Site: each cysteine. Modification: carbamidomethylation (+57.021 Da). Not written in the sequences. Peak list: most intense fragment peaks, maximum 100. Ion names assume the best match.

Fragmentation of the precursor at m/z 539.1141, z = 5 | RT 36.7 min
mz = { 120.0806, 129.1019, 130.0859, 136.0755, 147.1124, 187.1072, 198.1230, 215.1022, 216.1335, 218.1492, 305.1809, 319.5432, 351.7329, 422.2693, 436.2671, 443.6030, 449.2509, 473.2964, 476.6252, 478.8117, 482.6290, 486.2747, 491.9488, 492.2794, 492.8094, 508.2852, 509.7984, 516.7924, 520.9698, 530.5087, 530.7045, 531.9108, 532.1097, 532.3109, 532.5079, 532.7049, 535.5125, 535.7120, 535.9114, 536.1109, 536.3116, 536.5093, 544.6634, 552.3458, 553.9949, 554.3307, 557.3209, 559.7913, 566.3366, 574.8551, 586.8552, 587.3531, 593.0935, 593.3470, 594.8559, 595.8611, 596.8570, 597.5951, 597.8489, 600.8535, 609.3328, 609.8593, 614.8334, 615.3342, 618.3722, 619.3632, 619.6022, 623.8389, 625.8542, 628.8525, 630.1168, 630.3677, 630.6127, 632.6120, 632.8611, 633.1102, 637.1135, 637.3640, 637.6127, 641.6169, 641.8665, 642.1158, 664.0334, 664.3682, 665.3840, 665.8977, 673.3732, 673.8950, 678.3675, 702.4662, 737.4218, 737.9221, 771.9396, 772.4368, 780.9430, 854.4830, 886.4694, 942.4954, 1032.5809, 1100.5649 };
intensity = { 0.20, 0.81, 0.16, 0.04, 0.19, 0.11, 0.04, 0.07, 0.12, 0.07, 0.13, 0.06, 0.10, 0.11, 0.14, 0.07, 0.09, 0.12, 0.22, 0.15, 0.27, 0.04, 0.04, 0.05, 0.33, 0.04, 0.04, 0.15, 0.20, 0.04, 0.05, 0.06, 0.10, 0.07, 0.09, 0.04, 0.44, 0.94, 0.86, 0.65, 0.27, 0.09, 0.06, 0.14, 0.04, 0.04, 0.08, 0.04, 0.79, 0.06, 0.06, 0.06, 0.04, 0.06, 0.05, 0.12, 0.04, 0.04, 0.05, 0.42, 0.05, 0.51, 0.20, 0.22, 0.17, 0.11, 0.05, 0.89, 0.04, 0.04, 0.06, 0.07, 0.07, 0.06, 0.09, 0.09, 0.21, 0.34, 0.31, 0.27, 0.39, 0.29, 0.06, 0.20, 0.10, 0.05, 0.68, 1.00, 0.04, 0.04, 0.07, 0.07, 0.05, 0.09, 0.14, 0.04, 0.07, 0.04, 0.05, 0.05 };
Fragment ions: 120.08: F immonium, 129.10: y1-H2O, 130.09: y1-NH3, 147.11: y1, 187.11: internal-VD-CO, 198.12: internal-SK-H2O, 215.10: internal-VD, 216.13: internal-SK, 218.15: y2, 305.18: y3, 351.73: y6²⁺, 436.27: b7²⁺, 449.25: y12³⁺, 482.63: b12³⁺, 491.95: y13³⁺, 492.28: y13³⁺+i, 492.81: b8²⁺, 516.79: y9²⁺, 520.97: b13³⁺, 535.51: precursor-H2O⁵⁺, 535.71: precursor-NH3⁵⁺, 535.91: precursor-NH3⁵⁺+i, 536.11: precursor-NH3⁵⁺+2i, 536.31: precursor-NH3⁵⁺+3i, 553.99: b14³⁺, 554.33: b14³⁺+i, 557.32: y10-H2O²⁺, 600.85: b10-H2O²⁺, 609.86: b10²⁺, 614.83: y11-H2O²⁺, 615.33: y11-H2O²⁺+i, 623.84: y11²⁺, 664.03: b17³⁺, 664.37: y12-H2O²⁺, 673.37: y12²⁺, 702.47: y6, 737.42: y13²⁺, 737.92: y13²⁺+i, 772.44: b13-NH3²⁺, 1032.58: y9
ID: SRRKLMVIFSKVDVNTDRKISAK
Match probability: 0.99
Runners-up: none
Mods: none
Molecular formula: C117H207N37O33S
Calculated mass: 2690.5378 Da
Precursor error: -1.4 ppm
Source protein: 45 kDa calcium-binding protein (SDF4, Q9BRK5)
Position in protein: 99-121
Observed mass: 2690.534 Da

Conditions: Sample: Homo sapiens. Enzymatic digestion was performed using trypsin. Fragmentation | HCD.